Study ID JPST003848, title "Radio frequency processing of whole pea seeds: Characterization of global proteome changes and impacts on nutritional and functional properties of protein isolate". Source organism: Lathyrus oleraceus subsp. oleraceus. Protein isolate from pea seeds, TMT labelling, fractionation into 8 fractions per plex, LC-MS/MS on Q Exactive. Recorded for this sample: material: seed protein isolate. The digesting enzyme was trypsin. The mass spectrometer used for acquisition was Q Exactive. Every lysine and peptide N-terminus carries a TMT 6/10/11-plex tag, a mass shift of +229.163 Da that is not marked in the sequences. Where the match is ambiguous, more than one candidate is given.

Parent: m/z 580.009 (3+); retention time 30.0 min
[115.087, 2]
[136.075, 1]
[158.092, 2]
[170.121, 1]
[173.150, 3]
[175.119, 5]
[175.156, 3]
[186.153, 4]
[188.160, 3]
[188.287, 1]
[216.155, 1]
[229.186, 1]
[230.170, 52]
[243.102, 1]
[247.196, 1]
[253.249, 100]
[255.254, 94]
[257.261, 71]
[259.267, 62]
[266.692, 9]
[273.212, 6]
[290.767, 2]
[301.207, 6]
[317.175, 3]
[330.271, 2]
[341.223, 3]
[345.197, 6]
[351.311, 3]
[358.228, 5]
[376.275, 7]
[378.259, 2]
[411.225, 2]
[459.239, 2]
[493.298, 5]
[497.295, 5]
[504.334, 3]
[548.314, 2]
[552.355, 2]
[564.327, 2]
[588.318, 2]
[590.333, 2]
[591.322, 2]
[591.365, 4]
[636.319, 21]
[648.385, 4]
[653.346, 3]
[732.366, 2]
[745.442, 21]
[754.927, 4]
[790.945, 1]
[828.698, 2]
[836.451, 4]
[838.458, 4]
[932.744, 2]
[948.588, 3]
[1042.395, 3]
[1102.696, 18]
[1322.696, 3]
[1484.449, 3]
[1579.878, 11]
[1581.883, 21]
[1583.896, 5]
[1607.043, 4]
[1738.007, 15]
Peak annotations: 376.275 y1, 504.334 y2, 591.365 y3, 648.385 y4, 745.442 y5, 1102.696 y6, 301.207 b1, 358.228 b2, 636.319 b4, 497.295 b5++, 273.212 a1, 493.298 a3, 1738.007 p, 136.075 imm(Y), 230.170 cleaved tag
Peptide: AGYDKPGSQK (99%)
Modified residues: only the fixed ones
Elemental formula: C69[13C]12H131N16[15N]3O22
Calculated mass: 1737.0030 Da
Intensity explained: 27%
Measured neutral mass: 1737.005 Da